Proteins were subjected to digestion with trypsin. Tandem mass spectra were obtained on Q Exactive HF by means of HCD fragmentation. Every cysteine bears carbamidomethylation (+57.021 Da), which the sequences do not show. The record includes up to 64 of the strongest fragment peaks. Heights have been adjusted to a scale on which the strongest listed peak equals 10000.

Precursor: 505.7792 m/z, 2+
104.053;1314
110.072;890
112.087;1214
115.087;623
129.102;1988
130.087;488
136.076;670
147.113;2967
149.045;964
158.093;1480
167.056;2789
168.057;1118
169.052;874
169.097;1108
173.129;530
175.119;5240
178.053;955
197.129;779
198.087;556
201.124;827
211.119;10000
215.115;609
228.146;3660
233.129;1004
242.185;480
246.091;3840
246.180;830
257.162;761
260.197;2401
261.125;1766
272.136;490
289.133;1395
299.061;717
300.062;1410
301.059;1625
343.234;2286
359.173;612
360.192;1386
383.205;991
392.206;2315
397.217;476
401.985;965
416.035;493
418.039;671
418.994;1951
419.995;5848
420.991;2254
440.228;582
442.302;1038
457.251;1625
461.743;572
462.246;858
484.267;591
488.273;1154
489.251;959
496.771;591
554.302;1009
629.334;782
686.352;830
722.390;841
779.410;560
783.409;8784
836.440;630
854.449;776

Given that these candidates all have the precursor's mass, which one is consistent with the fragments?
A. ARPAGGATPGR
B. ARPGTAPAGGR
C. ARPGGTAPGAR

Answer: B
b and y ion matches: 7 for A, 12 for B and 8 for C.

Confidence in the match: near certain, 99%
Peaks accounted for: b2-17 at 211.119, y9 at 783.409, y1 at 175.119, b2 at 228.146, y9^2 at 392.206, y5 at 457.251, y1-17 at 158.093, y4 at 360.192, immonium R-17 at 112.087, int. AP at 169.097, b6 at 554.302, b5-18^2 at 233.129, y9-18^2 at 383.205, b8 at 722.390, y8 at 686.352, y7 at 629.334, b10 at 836.440, y2-17 at 215.115, precursor-18^2 at 496.771, y5-17 at 440.228, y10-17^2 at 461.743, b9 at 779.410, y3-17 at 272.136